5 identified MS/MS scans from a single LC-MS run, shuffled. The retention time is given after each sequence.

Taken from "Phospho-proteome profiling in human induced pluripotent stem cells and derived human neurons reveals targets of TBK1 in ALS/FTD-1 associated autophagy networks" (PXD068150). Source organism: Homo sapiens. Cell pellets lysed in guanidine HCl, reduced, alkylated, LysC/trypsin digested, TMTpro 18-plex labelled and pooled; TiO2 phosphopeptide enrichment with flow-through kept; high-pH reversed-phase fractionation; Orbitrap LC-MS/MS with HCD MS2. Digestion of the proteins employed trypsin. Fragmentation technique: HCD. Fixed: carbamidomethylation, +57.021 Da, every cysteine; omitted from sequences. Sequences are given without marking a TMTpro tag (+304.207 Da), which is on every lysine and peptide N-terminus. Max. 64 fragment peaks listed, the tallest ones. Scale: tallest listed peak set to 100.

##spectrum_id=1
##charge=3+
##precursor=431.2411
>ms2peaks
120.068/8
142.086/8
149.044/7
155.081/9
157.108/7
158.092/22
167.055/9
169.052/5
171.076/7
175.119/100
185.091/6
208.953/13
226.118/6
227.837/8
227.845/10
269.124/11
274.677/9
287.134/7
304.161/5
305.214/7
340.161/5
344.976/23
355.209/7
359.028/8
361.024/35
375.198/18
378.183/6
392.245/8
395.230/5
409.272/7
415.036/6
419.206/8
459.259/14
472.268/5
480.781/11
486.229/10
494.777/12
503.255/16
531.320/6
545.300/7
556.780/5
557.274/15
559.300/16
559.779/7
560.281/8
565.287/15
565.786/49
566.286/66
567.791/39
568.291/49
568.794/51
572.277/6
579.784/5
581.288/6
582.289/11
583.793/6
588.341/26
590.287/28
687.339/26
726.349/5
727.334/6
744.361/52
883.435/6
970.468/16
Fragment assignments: 175.12 is y1+ +R; 304.16 is y2+ +E; 375.20 is y3+ +A; 503.26 is y4+ +Q; 590.29 is y5+ +S; 687.34 is y6+ +P; 744.36 is y7+ +G; 392.25 is b1+ +S; 274.68 is b2++ +R; 395.23 is b5++ +GPS; 459.26 is b6++ +Q; 494.78 is b7++ +A; 559.30 is b8++ +E; 157.11 is y1-H2O+; 158.09 is y1-NH3+; 287.13 is y2-NH3+; 486.23 is y4-NH3+; 572.28 is y5-H2O+; 726.35 is y7-H2O+; 727.33 is y7-NH3+; 883.44 is y8-NH3+; 531.32 is b2-NH3+; 588.34 is b3-NH3+; 155.08 is internal GP; 185.09 is internal PS; 305.21 is cleaved tag
Top candidate: SRGPSQAER - 99%
tR = 51.4 min

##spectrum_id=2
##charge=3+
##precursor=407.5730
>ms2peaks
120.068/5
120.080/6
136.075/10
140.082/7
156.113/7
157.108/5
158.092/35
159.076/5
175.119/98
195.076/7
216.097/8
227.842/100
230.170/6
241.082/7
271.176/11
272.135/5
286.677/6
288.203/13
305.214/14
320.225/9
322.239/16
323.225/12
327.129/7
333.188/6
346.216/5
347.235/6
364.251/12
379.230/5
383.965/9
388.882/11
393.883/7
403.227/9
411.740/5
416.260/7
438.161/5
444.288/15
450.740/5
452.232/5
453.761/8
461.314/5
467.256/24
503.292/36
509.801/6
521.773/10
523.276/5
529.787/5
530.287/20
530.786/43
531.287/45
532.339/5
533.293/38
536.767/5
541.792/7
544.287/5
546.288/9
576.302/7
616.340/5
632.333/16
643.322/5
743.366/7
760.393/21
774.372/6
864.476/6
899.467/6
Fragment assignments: 175.12 is y1+ +R; 288.20 is y2+ +L; 416.26 is y3+ +Q; 503.29 is y4+ +S; 632.33 is y5+ +E; 760.39 is y6+ +Q; 461.31 is b1+ +R; 403.23 is b4++ +QES; 467.26 is b5++ +Q; 157.11 is y1-H2O+; 158.09 is y1-NH3+; 271.18 is y2-NH3+; 743.37 is y6-NH3+; 286.68 is b2-NH3++; 305.21 is cleaved tag
Top candidate: RQESQLR - 99%
tR = 58.3 min

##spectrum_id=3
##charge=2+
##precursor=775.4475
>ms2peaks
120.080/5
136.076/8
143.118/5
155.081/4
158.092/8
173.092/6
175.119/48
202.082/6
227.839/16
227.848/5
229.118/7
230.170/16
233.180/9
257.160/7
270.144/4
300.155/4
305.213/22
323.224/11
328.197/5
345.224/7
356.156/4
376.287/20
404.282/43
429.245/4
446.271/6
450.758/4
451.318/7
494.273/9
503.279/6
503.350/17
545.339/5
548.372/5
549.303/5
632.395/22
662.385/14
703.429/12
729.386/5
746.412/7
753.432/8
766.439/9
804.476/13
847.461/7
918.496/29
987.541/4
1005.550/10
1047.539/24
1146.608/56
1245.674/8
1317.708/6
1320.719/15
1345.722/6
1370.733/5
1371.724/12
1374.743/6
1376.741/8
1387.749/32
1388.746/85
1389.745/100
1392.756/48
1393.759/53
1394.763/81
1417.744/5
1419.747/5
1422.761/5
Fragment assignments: 175.12 is y1+ +R; 345.22 is y3+ +AV; 446.27 is y4+ +T; 545.34 is y5+ +V; 746.41 is y7+ +NS; 847.46 is y8+ +T; 918.50 is y9+ +A; 1047.54 is y10+ +E; 1146.61 is y11+ +V; 404.28 is b1+ +V; 503.35 is b2+ +V; 632.40 is b3+ +E; 703.43 is b4+ +A; 804.48 is b5+ +T; 1005.55 is b7+ +NS; 158.09 is y1-NH3+; 257.16 is y2-NH3+; 328.20 is y3-NH3+; 429.25 is y4-NH3+; 729.39 is y7-NH3+; 987.54 is b7-H2O+; 376.29 is a1+; 766.44 is precursor-H2O++; 300.16 is internal VEA; 305.21 is cleaved tag
Top candidate: VVEATNSVTAVR - 99%
tR = 120.6 min

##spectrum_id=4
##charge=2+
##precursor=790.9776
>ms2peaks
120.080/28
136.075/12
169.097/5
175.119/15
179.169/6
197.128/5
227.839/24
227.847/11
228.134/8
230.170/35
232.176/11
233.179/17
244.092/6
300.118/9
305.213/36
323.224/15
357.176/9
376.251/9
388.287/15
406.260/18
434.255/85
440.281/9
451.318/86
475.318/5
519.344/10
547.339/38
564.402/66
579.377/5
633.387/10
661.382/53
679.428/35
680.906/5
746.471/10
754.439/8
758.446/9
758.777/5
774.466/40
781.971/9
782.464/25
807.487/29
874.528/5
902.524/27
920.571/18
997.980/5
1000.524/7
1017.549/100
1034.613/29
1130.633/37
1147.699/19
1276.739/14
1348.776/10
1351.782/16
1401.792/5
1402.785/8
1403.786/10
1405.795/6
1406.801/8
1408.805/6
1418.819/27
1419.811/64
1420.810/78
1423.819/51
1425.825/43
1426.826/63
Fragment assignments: 451.32 is y1+ +K; 564.40 is y2+ +I; 679.43 is y3+ +D; 807.49 is y4+ +Q; 920.57 is y5+ +L; 1034.61 is y6+ +N; 1147.70 is y7+ +I; 434.26 is b1+ +E; 547.34 is b2+ +I; 661.38 is b3+ +N; 774.47 is b4+ +L; 902.52 is b5+ +Q; 1017.55 is b6+ +D; 1130.63 is b7+ +I; 1000.52 is b6-NH3+; 406.26 is a1+; 519.34 is a2+; 633.39 is a3+; 746.47 is a4+; 874.53 is a5+; 781.97 is precursor-H2O++; 782.46 is precursor-NH3++; 228.13 is internal IN; 244.09 is internal QD; 357.18 is internal LQD; 305.21 is cleaved tag
Top candidate: EINLQDIK - 99%
tR = 152.9 min

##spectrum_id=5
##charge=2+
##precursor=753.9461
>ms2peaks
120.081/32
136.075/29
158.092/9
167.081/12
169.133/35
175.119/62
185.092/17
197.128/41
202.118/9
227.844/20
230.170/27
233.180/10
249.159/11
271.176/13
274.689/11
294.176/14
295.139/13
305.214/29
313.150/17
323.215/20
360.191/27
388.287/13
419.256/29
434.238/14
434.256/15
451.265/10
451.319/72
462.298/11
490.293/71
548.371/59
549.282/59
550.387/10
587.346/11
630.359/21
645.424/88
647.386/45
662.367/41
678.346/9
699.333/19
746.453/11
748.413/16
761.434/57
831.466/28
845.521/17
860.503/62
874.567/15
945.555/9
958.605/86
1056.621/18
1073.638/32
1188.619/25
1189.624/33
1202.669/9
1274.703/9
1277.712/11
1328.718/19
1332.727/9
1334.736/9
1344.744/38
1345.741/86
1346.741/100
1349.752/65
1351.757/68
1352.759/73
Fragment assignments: 175.12 is y1+ +R; 451.27 is y3+ +YL; 647.39 is y5+ +PV; 746.45 is y6+ +V; 845.52 is y7+ +V; 958.61 is y8+ +I; 1073.64 is y9+ +D; 434.26 is b1+ +E; 549.28 is b2+ +D; 662.37 is b3+ +I; 761.43 is b4+ +V; 860.50 is b5+ +V; 1056.62 is b7+ +PV; 158.09 is y1-NH3+; 271.18 is y2-NH3+; 434.24 is y3-NH3+; 630.36 is y5-NH3+; 360.19 is internal PVY; 136.08 is imm(Y); 305.21 is cleaved tag
Top candidate: EDIVVPVYLR - 99%
Probable co-eluting peptide: NAPPFLEDPSQLPPK (3+, m/z 753.43): 451.32 is y1+; 490.29 is b2+; 548.37 is y2+; 587.35 is b3+; 645.42 is y3+; 831.47 is b5+; 1188.62 is b8+
tR = 169.4 min